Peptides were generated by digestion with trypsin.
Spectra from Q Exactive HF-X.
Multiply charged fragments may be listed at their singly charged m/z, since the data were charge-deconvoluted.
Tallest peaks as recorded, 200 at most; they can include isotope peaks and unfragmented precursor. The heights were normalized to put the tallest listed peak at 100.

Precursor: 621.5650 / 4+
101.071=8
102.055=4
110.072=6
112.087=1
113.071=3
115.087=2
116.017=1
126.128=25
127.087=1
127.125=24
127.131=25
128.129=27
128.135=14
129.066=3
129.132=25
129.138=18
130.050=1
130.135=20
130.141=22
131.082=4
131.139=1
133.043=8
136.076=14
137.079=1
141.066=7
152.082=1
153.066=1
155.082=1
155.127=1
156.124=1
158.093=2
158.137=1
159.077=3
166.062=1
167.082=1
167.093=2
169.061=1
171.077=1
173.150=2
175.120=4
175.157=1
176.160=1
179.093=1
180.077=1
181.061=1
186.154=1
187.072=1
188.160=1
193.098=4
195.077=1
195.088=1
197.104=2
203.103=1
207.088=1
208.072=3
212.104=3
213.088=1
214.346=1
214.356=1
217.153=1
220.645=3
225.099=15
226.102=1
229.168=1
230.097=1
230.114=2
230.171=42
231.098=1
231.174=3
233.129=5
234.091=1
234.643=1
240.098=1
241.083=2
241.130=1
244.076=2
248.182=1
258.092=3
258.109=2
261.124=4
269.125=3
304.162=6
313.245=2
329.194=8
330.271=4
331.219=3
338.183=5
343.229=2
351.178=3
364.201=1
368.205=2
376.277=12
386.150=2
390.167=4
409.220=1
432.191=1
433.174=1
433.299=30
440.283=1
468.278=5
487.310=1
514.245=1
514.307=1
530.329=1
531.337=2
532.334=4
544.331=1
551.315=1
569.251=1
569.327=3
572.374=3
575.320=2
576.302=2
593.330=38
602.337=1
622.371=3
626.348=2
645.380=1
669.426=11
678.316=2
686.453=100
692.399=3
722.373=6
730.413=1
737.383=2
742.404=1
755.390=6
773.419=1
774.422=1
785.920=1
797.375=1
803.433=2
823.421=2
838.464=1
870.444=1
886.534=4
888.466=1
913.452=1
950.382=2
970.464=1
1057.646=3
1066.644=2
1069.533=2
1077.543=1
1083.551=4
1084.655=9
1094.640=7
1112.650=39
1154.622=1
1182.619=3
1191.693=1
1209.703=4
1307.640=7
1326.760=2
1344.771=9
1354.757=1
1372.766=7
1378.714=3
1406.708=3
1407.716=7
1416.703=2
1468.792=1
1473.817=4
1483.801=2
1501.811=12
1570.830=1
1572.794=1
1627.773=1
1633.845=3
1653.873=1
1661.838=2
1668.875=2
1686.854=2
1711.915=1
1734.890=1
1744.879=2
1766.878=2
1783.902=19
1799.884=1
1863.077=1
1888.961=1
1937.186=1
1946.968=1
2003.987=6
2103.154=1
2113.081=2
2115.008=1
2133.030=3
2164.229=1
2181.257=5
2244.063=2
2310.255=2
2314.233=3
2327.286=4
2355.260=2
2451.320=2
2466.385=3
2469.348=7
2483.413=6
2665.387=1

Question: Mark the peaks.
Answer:
ion	m/z
y1 +K(tmt)	376.277
y2 +G	433.299
y2^2	217.153
y3 +C(cam)	593.330
y4 +V	692.399
y7 +PC(cam)Q	1077.543
b2 +SH	225.099
b3 +L	338.183
b4 +A	409.220
b5 +C(cam)	569.251
b8 +HED	950.382
b9 +K(tmt)	1307.640
b10 +V	1406.708
y3-H2O	575.320
y3-NH3	576.302
y5-NH3	803.433
b2-H2O	207.088
a2	197.104
a10	1378.714
Imm-Q	101.071
Imm-E	102.055
Imm-H	110.072
Imm-C(cam)	133.043
tag ion	230.171
tag reporter	126.128
tag reporter	127.125
tag reporter	127.131
tag reporter	128.129
tag reporter	128.135
tag reporter	129.132
tag reporter	129.138
tag reporter	130.135
tag reporter	130.141
tag reporter	131.139
b2 isotope	226.102
tag ion isotope	231.174

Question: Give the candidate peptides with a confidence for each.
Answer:
1. SHLAC(cam)HEDK(tmt)VPC(cam)QVC(cam)GK(tmt) - 0.99
Likely also present: (tmt)-THTGEK(tmt)PYEC(cam)NDC(cam)GK(tmt)/4 at m/z 621.56, with b2 468.278, b3 569.327, b4 626.348, b5 755.390, b6 1112.650, b7 1209.703, b8 1372.766, b9 1501.811, b10 1661.838